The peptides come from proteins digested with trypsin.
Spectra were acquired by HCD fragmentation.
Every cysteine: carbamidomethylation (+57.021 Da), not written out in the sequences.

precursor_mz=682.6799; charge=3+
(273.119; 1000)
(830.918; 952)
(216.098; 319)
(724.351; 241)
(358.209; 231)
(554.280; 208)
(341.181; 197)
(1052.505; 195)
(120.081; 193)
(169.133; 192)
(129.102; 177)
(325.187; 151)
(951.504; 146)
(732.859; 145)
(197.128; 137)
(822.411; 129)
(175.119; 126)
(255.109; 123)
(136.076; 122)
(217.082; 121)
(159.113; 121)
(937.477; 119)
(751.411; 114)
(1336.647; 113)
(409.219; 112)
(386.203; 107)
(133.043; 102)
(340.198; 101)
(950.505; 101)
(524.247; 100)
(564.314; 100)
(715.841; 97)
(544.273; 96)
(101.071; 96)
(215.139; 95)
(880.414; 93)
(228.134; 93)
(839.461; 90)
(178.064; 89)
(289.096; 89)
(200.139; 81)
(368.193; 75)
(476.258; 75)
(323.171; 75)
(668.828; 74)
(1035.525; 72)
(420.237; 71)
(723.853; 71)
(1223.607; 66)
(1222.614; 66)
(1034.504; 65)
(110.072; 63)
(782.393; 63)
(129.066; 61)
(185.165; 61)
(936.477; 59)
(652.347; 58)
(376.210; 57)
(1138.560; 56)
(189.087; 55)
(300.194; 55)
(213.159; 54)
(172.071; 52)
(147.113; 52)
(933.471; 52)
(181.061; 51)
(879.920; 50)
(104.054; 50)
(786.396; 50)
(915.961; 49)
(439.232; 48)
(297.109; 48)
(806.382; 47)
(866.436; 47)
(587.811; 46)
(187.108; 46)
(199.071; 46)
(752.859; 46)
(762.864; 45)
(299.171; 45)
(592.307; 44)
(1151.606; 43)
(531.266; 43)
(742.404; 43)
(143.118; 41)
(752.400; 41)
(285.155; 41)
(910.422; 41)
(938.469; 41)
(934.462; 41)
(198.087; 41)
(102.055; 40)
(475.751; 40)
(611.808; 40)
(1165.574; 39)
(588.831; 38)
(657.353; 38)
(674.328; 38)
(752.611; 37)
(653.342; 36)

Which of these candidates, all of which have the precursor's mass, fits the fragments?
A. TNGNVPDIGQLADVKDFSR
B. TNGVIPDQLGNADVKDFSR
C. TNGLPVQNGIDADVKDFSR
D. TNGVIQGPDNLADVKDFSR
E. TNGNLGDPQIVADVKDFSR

C
b and y ions that find a matching peak: 12 for A, 13 for B, 21 for C, 12 for D and 12 for E.

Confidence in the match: firm
Marked peaks: 175.119: y1, 409.219: y3, 524.247: y4, 652.347: y5, 751.411: y6, 376.210: y6²⁺, 866.436: y7, 937.477: y8, 1052.505: y9, 1165.574: y10, 1222.614: y11, 611.808: y11²⁺, 1336.647: y12, 668.828: y12²⁺, 732.859: y13²⁺, 782.393: y14²⁺, 830.918: y15²⁺, 915.961: y17²⁺, 216.098: b2, 273.119: b3, 386.203: b4, 1034.504: y9-H2O, 723.853: y13-H2O²⁺, 724.351: y13-NH3²⁺, 822.411: y15-NH3²⁺, 198.087: b2-H2O, 199.071: b2-NH3, 255.109: b3-H2O, 368.193: b4-H2O, 564.314: b6-H2O, 358.209: a4, 169.133: int(PV-CO), 172.071: int(NG), 197.128: int(PV), 200.139: int(VQ-CO), 228.134: int(VQ), 285.155: int(NGL), 325.187: int(PVQ), 439.232: int(PVQN), 101.071: imm. Q, 120.081: imm. F, 1223.607: y11 M+1